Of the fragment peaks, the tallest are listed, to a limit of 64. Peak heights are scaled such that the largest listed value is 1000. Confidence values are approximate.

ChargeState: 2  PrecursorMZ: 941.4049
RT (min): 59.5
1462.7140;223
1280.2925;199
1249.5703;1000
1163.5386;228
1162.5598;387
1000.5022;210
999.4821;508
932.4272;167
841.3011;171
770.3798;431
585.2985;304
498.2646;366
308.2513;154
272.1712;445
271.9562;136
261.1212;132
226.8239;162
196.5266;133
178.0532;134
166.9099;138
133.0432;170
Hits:
#1 C[+57.0215]SGDGGVSYTQGQSPEPR (0.90)
Calculated monoisotopic mass: 1880.7959 Da
Precursor error: -0.3 ppm
Backbone bonds with an ion: 8 of 17
Protein: UPF0598 protein C8orf82 (C8orf82, Q6P1X6)
Position in protein: 22-39
Organism: Homo sapiens
Neutral mass: 1880.795 Da
What each peak is: 272.1712 (y_2), 498.2646 (y_4), 585.2985 (y_5), 770.3798 (y_7), 999.4821 (y_9), 1162.5598 (y_10), 1249.5703 (y_11), 1462.7140 (y_14), 133.0432 (a_1)

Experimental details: The study's record names Homo sapiens and Mus musculus. Digestion enzyme: trypsin. The data come from Q Exactive.